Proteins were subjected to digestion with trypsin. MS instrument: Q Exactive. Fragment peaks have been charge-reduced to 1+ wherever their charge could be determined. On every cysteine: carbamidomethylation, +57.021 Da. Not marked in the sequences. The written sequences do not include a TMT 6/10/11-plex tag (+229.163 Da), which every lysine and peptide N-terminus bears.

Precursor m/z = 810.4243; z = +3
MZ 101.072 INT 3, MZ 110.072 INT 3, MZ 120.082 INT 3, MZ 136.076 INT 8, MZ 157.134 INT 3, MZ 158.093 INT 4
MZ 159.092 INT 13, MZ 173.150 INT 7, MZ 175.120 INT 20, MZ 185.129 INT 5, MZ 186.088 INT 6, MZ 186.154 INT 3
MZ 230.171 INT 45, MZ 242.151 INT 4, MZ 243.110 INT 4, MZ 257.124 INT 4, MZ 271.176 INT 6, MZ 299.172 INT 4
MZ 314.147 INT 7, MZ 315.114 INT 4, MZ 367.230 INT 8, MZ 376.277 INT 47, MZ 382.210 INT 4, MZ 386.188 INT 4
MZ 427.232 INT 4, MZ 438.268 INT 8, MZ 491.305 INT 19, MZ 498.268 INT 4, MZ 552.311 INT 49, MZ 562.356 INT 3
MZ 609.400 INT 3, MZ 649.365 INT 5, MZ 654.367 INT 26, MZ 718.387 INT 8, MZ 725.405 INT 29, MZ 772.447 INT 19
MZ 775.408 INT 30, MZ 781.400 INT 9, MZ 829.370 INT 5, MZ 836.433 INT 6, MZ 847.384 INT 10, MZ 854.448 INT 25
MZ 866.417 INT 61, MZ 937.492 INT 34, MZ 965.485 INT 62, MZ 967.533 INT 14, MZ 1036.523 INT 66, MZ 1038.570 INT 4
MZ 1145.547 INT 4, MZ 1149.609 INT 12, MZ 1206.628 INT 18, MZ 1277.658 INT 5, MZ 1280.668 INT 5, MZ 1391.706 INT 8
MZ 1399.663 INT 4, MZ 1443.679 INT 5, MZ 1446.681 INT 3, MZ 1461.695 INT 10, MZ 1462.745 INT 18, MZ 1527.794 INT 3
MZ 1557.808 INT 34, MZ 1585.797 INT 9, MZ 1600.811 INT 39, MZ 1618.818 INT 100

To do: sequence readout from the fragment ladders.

For the precursor at m/z 810.4243 in charge state 3+, the neutral mass is 2428.251 Da.

y-ion ladder, read starting at the C-terminus, from H2O plus a proton (19.018):
y1 376.277: +357.259 = K(+229.16)
y2 491.305: +115.028 = D
y3 654.367: +163.062 = Y
y4 725.405: +71.038 = A
y5 854.448: +129.043 = E
y6 967.533: +113.085 = L/I
y7 1038.570: +71.037 = A
y? 1280.668: +242.098 = a mass that would fit N + Q
What is left from the last y ion to MH+: 1148.59 = a gap of unknown composition

b series from the N-terminal end, starting value H+ (1.007):
b1 367.230: +366.223 = H with the terminal +229.16
b2 438.268: +71.038 = A
b3 552.311: +114.043 = N
b4 649.365: +97.054 = P
b6 866.417: +217.052 = a mass that would fit C(+57.02) + G
b7 965.485: +99.068 = V
b8 1036.523: +71.038 = A
b9 1149.609: +113.086 = L/I
b10 1206.628: +57.019 = G
b11 1277.658: +71.030 = A
b12 1391.706: +114.048 = N
b13 1462.745: +71.039 = A

What the steps support is HANP<gap 217.052>VALGANALEAYDK; they leave the rest open. Read L as L or I.

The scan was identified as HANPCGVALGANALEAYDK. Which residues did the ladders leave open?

C(+57.02)G weighs 217.052, for the gap of 217.052.
Whole peptide: calculated 2428.257 Da, measured 2428.251.

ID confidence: 0.99
Labelled peaks: y1 +K 376.277 | y2 +D 491.305 | y3 +Y 654.367 | y4 +A 725.405 | y5 +E 854.448 | y6 +L 967.533 | y7 +A 1038.570 | y10 +GAN 1280.668 | b1 +H 367.230 | b2 +A 438.268 | b3 +N 552.311 | b4 +P 649.365 | b6 +CG 866.417 | b7 +V 965.485 | b8 +A 1036.523 | b9 +L 1149.609 | b10 +G 1206.628 | b11 +A 1277.658 | b12 +N 1391.706 | b13 +A 1462.745 | y5-H2O 836.433 | b14-H2O 1557.808 | a7 937.492 | AL-CO internal 157.134 | AN-CO internal 158.093 | AL internal 185.129 | AN internal 186.088 | ALG internal 242.151 | GAN internal 243.110 | ANA internal 257.124 | NAL internal 299.172 | GANA internal 314.147 | PCG internal 315.114 | H immonium 110.072 | Y immonium 136.076 | whole tag 230.171